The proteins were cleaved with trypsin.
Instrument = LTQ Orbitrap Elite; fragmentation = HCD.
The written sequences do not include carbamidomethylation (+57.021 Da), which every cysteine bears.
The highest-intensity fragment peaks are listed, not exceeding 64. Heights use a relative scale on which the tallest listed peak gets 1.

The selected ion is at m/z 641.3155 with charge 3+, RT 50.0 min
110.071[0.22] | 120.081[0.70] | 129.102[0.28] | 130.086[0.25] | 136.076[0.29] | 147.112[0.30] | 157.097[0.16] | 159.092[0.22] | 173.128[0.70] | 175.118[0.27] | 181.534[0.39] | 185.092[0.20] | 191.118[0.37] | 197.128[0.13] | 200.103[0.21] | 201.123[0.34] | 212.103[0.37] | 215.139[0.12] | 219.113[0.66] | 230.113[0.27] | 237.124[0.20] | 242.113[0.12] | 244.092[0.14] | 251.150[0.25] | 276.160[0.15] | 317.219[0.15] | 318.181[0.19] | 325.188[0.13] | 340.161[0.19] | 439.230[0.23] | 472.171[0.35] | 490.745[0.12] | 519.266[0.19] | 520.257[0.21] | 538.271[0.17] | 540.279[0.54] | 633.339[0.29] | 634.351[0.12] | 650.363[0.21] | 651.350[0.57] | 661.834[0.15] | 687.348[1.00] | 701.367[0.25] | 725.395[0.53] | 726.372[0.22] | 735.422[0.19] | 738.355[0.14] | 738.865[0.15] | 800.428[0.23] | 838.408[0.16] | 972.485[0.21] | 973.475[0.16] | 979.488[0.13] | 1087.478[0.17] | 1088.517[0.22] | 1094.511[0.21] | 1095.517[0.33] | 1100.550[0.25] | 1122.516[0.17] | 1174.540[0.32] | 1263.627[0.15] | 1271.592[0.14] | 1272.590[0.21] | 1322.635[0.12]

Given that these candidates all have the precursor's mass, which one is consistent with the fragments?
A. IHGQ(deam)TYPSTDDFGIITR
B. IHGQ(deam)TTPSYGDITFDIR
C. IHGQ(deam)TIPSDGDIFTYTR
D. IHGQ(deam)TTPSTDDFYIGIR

C.

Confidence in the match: 95%
Marked peaks: y1 175.118, y3 439.230, y4 540.279, y5 687.348, y6 800.428, y8 972.485, y10 1174.540, y11 1271.592, b2 251.150, b4^2+ 219.113, b5 538.271, b6 651.350, b11 1122.516, b5-H2O 520.257, b6-H2O 633.339, a11 1094.511, internal PSDGD 472.171, Imm-H 110.071, Imm-F 120.081, Imm-Y 136.076, y11 M+1 1272.590